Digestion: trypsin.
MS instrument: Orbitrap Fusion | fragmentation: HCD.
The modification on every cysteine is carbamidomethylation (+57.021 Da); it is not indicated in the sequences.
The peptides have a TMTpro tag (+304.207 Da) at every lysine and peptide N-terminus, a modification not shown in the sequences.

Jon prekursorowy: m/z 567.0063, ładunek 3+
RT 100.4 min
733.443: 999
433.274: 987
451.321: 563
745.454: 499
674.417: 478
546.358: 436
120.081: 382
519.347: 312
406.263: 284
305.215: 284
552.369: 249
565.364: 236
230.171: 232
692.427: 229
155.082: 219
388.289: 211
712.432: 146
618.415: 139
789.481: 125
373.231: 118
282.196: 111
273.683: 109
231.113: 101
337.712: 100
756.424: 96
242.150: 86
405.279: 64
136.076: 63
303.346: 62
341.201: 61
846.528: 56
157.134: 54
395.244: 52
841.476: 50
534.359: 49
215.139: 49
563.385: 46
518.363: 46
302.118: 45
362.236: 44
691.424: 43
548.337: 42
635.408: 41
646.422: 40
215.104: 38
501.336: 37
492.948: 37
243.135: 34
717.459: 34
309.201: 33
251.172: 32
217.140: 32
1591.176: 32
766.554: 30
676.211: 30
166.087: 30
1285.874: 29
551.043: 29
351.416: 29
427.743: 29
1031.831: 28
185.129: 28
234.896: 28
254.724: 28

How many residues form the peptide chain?
9 amino acid residues.

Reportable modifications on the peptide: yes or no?
No.

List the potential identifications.
1) QLQAIEFNK (99%)

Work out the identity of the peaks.
120.081 F immonium, 157.134 AI-CO internal, 185.129 AI internal, 215.139 IE-CO internal, 242.150 LQ internal, 243.135 IE internal, 305.215 cleaved tag, 405.279 a1, 433.274 b1, 451.321 y1, 518.363 a2, 546.358 b2, 548.337 y2-NH3, 565.364 y2, 646.422 a3, 674.417 b3, 712.432 y3, 717.459 a4, 745.454 b4, 841.476 y4

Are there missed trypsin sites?
No site was missed.

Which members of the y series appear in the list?
y1, y2, y3 and y4.

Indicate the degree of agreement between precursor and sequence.
From the calculated m/z, 567.0060, an error of +0.5 ppm follows.